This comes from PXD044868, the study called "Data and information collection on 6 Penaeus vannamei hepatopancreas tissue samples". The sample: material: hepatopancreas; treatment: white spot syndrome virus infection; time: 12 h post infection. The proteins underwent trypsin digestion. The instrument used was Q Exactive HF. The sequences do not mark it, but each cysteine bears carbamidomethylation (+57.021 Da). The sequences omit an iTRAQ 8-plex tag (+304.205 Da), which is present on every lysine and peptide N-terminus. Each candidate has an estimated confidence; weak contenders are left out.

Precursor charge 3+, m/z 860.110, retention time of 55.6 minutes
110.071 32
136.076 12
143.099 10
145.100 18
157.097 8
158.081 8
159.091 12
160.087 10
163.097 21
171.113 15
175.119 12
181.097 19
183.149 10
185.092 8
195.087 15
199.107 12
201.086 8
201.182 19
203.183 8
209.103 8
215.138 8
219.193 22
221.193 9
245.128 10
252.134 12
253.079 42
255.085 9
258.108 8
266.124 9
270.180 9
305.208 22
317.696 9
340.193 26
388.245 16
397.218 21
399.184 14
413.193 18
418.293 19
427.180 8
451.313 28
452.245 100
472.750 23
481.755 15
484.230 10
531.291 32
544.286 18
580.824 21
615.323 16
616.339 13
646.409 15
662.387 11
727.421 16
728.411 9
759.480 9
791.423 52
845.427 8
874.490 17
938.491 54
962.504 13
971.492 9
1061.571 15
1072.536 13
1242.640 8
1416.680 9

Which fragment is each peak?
{"y3 +HAL": 340.193, "y4 +G": 397.218, "y5 +F": 544.286, "y6 +A": 615.323, "y7 +L": 728.411, "y9 +DQ": 971.492, "y10 +T": 1072.536, "y12 +GL": 1242.640, "b1 +M[Oxidation]": 452.245, "b3 +PL": 662.387, "b4 +E": 791.423, "b5 +F": 938.491, "b2-H2O": 531.291, "b4-CH4SO": 727.421, "b5-CH4SO": 874.490, "internal-AEG": 258.108, "internal-GHA": 266.124, "internal-PTAE": 399.184, "internal-AFGH": 413.193, "imm. H": 110.071}

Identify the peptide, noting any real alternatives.
1. M[Oxidation]PLEFPTAEGLTDQLAFGHAL [99%]